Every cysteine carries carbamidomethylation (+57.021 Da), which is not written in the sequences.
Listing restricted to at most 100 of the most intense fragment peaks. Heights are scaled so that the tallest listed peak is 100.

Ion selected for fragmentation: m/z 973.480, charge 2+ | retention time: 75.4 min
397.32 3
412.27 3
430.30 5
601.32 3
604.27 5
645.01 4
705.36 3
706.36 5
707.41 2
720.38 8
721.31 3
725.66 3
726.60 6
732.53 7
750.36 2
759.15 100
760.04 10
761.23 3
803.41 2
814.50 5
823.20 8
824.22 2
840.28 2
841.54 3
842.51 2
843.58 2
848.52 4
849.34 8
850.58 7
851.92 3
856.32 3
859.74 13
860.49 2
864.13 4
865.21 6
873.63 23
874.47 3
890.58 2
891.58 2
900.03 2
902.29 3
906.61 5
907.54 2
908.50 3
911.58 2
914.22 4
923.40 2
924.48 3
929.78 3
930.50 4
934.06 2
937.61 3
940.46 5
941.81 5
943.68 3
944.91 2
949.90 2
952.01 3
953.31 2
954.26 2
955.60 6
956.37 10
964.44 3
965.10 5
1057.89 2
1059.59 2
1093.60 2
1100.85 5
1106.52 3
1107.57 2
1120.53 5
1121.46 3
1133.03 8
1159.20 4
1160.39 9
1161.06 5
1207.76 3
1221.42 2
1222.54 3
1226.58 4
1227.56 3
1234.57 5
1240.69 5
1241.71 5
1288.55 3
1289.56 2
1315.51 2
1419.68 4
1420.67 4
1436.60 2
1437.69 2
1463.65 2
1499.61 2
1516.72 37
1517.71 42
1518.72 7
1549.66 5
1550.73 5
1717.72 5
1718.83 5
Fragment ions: 397.32 y4, 890.58 y8, 1106.52 y10, 1516.72 y14, 759.15 y14(2+), 873.63 y16(2+), 430.30 b4, 840.28 b8, 1436.60 b13, 1549.66 b14, 1717.72 b16, 859.74 b16(2+), 412.27 b4-H2O, 923.40 b9-H2O, 924.48 b9-NH3, 1107.57 y10 iso1, 1437.69 b13 iso1, 1517.71 y14 iso1, 1550.73 b14 iso1, 1718.83 b16 iso1
Putative IDs:
1) TVTQPPTDTDENHLPAPL (secure, 99%)
Mods: none | Elemental formula: C84H132N22O31 | Theoretical neutral mass: 1944.9429 Da | Share of listed intensity explained: 46% | Backbone bonds with an ion: 7 of 17

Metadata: Sample source (organism): Homo sapiens. Enzymatic digestion was performed using chymotrypsin. Fragmentation used: CID. Low-resolution MS/MS; allow 0.5 m/z on fragment masses.